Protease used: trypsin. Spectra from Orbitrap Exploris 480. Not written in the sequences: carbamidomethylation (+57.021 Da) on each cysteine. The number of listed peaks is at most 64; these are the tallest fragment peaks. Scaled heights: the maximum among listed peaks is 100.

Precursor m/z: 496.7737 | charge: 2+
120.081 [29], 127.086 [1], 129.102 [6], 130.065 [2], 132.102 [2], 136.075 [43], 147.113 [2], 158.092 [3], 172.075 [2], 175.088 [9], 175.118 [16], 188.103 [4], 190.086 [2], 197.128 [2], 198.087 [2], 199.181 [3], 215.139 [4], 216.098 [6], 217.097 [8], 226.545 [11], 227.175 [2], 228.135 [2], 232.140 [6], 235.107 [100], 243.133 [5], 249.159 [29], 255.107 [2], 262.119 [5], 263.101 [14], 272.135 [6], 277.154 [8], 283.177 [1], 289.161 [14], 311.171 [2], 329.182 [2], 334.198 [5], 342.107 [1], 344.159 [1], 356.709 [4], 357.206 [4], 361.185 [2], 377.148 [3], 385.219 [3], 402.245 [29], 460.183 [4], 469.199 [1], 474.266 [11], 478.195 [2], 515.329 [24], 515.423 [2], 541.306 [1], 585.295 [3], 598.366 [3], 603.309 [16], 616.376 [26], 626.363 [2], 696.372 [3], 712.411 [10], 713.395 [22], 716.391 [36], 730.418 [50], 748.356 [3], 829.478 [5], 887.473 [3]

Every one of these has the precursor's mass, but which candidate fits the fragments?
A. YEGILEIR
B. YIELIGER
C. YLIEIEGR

The answer is C. Matching b and y ions: 2 for A, 6 for B and 8 for C.

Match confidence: 0.99
Peak assignments: [(136.075, "imm(Y)"), (158.092, "y1-NH3"), (175.118, "y1"), (232.140, "y2"), (249.159, "a2"), (277.154, "b2"), (344.159, "y3-NH3"), (361.185, "y3"), (474.266, "y4"), (585.295, "y5-H2O"), (603.309, "y5"), (716.391, "y6"), (829.478, "y7")]